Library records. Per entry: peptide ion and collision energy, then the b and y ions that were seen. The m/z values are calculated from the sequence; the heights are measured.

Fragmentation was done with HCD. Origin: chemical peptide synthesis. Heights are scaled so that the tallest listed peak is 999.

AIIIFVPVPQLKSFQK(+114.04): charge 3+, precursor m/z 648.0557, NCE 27
185.128 ... 310 b2
261.156 ... 150 y1
298.213 ... 320 b3
411.297 ... 60 b4
545.306 ... 689 y8 2+
558.365 ... 50 b5
643.367 ... 999 y10 2+
657.433 ... 40 b6
692.901 ... 340 y11 2+
751.410 ... 40 y5
766.435 ... 240 y12 2+
822.977 ... 140 y13 2+
864.494 ... 50 y6
879.519 ... 80 y14 2+
1089.605 ... 460 y8
1188.674 ... 30 y9
1285.726 ... 450 y10

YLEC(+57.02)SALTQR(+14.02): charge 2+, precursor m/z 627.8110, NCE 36
189.135 ... 250 y1
277.155 ... 390 b2
317.193 ... 90 y2
406.197 ... 70 b3
418.241 ... 280 y3
425.216 ... 20 y7 2+
531.325 ... 270 y4
602.362 ... 310 y5
689.394 ... 589 y6
849.425 ... 809 y7
978.467 ... 999 y8
1091.551 ... 110 y9

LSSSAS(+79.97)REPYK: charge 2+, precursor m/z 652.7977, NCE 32
147.113 ... 839 y1
201.123 ... 689 b2
310.176 ... 300 y2
407.229 ... 999 y3
552.740 ... 140 y9 2+
596.256 ... 230 y10 2+
898.367 ... 240 b8

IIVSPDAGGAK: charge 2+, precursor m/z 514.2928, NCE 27
227.175 ... 390 b2
308.158 ... 60 y7 2+
326.244 ... 50 b3
332.193 ... 20 y4
401.209 ... 10 y9 2+
403.230 ... 40 y5
413.276 ... 20 b4
518.257 ... 10 y6
615.310 ... 230 y7
702.342 ... 380 y8
801.410 ... 999 y9
914.494 ... 60 y10

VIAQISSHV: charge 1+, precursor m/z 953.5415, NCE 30
255.145 ... 809 y2
284.197 ... 40 b3
342.177 ... 450 y3
412.255 ... 999 b4
429.209 ... 869 y4
525.340 ... 300 b5
542.293 ... 390 y5
612.372 ... 90 b6
699.404 ... 60 b7
836.462 ... 200 b8
854.473 ... 130 y8